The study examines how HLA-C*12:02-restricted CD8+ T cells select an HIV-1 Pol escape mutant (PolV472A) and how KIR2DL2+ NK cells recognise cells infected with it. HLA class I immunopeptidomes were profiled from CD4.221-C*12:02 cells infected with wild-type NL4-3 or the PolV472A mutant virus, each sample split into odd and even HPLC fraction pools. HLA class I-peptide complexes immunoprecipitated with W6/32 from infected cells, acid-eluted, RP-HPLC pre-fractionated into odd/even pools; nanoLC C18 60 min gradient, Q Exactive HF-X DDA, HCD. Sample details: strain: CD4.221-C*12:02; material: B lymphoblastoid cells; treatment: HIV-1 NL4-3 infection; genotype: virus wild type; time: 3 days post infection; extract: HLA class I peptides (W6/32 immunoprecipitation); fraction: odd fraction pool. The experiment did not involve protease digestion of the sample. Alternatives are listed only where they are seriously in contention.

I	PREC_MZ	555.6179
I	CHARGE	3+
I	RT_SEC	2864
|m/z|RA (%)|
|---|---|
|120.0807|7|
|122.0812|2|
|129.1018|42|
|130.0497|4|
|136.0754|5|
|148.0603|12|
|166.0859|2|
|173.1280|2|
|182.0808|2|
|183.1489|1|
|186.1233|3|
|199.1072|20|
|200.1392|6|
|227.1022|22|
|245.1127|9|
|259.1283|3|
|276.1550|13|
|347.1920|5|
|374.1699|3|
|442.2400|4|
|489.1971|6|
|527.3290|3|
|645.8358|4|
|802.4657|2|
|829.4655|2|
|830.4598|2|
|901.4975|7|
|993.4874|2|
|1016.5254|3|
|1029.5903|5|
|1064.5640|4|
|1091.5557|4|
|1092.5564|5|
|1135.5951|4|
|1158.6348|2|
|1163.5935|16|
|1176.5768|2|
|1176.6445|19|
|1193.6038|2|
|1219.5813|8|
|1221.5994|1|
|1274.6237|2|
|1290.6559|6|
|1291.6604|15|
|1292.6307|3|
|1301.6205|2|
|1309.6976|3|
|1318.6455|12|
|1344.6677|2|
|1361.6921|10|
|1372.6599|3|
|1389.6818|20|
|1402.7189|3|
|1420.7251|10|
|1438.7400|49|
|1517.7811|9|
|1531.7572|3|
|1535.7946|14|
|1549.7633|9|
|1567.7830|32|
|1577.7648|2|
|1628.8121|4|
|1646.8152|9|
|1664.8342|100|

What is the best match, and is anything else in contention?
{"PEFDGKRFQNVAKE": "99%"}

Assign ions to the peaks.
F immonium 120.0807
y1-H2O 130.0497
y1 148.0603
GK internal 186.1233
a2 199.1072
AK internal 200.1392
b2 227.1022
y2-NH3 259.1283
y2 276.1550
y3 347.1920
b3 374.1699
b4 489.1971
y10-H2O 1158.6348
y10 1176.6445
b10 1219.5813
a11 1290.6559
y11 1291.6604
b11-NH3 1301.6205
b11 1318.6455
a12 1361.6921
b12-NH3 1372.6599
b12 1389.6818
y12-H2O 1420.7251
y12 1438.7400
b13 1517.7811
y13-H2O 1549.7633
y13 1567.7830
parent 1664.8342

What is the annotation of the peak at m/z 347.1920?
What appears at m/z 347.1920 is y3, namely the last 3 residues (AKE), charge 1+.

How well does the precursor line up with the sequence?
Error 0.0 ppm vs. calculated m/z 555.6179.

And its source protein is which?
Putative endoplasmin-like protein (HSP90B2P, Q58FF3, Homo sapiens), residues 220 to 233; the same sequence is also encoded elsewhere (other genes: 1).